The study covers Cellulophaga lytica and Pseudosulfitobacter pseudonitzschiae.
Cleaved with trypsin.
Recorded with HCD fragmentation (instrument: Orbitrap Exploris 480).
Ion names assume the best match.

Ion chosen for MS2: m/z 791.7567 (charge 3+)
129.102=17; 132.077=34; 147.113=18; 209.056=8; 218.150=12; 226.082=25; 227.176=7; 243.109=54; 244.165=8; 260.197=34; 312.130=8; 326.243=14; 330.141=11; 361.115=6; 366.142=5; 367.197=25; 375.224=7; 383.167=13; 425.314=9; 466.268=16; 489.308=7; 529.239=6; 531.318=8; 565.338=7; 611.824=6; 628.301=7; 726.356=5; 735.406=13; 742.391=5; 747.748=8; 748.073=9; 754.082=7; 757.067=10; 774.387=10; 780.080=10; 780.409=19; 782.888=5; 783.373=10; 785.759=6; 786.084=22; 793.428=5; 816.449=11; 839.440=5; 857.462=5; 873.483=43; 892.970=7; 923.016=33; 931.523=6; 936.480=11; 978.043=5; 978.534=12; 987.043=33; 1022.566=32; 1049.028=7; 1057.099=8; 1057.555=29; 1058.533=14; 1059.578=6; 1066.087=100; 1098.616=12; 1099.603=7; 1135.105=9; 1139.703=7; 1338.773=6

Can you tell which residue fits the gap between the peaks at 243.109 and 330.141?
The observed gap, 87.032, agrees with the residue mass of serine (S), 87.032.

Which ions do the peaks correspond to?
1066.087 y(20)++, 243.109 b(2), 873.483 y(16)++, 260.197 y(2), 923.016 y(17)++, 987.043 y(18)++, 1022.566 y(19)++, 226.082 b(2)-NH3, 786.084 parent-NH3+++, 147.113 y(1), 129.102 y(1)-H2O, 383.167 b(4)-H2O, 735.406 y(14)++, 1098.616 y(11), 978.534 y(18)-NH3++, 816.449 y(8), 330.141 b(3), 531.318 y(5), 312.130 b(3)-H2O, 375.224 y(3), 1049.028 b(20)-NH3++, 628.301 b(6), 785.759 parent-H2O+++, 529.239 b(5), 742.391 y(7)-NH3, 978.043 y(18)-H2O++

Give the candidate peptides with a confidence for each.
NQSAQVYLNRTPGKGEVGVDLK
Match confidence: confident
Lower-ranked matches: nothing close

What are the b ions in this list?
b2, b3, b5 and b6.

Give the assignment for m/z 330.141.
The peak at m/z 330.141 comes from b(3), that is, the first 3 residues (NQS), charge 1+.

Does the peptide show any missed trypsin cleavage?
2 left uncut: after R10 and K14.

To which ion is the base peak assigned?
m/z 1066.087 is due to y(20)++, that is, the last 20 residues (SAQVYLNRTPGKGEVGVDLK), charge 2+.